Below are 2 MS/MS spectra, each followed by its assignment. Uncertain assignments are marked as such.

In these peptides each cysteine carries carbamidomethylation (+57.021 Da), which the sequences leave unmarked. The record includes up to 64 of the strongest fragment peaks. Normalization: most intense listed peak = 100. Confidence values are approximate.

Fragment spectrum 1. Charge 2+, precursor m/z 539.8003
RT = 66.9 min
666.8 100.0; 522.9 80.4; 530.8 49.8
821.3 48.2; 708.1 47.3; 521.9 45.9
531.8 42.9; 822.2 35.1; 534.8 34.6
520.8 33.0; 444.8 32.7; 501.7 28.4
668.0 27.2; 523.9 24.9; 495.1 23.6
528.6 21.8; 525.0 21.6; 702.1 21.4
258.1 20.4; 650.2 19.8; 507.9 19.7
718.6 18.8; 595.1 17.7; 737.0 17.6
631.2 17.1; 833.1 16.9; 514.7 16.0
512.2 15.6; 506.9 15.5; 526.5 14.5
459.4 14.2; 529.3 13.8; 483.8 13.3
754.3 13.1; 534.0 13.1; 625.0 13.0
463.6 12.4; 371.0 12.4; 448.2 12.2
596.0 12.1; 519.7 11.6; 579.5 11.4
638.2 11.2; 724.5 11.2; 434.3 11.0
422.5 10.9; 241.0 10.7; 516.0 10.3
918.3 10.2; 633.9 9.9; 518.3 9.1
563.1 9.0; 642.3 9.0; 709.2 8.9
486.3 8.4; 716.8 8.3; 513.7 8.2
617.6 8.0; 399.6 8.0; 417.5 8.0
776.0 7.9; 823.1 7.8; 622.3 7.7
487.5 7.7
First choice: KEILFSDAR
Confidence: 30%
Other possibilities: WALIFSDVK (30%)
Peak annotations, taking the likeliest candidate:
448.2 y_4
595.1 y_5
708.1 y_6
821.3 y_7
258.1 b_2
371.0 b_3
631.2 b_5
833.1 b_7
241.0 b_2-NH3
530.8 precursor-H2O(2+)
709.2 y_6 isotope

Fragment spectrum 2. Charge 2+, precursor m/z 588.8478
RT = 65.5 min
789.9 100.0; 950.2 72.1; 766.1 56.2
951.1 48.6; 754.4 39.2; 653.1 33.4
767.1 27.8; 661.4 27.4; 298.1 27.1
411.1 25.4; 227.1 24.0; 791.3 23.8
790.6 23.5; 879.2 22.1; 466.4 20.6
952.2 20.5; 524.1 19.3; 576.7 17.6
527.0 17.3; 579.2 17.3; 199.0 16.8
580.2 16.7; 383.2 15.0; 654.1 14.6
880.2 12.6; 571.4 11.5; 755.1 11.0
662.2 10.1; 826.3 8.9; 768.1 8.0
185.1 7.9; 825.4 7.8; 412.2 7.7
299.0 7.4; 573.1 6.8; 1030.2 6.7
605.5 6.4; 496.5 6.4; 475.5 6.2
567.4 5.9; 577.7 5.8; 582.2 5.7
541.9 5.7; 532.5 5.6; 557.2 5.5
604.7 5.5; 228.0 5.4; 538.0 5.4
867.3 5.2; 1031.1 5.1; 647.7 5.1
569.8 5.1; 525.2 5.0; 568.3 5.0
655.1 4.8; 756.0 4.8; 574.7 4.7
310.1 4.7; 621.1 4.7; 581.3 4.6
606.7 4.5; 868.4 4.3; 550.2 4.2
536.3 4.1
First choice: LLALIDDIYK
Confidence: 45%
Other possibilities: LLALIDEVYK (40%)
Peak annotations, taking the likeliest candidate:
310.1 y_2
538.0 y_4
653.1 y_5
766.1 y_6
879.2 y_7
950.2 y_8
475.5 y_8(2+)
227.1 b_2
298.1 b_3
411.1 b_4
524.1 b_5
754.4 b_7
867.3 b_8
1030.2 b_9
621.1 b_6-H2O
199.0 a_2
383.2 a_4
412.2 b_4 isotope
525.2 b_5 isotope
654.1 y_5 isotope
767.1 y_6 isotope
880.2 y_7 isotope
951.1 y_8 isotope
1031.1 b_9 isotope

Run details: Peptides were generated by digestion with trypsin. Acquired with CID fragmentation. Fragment masses are of low resolution, good to about 0.5 m/z.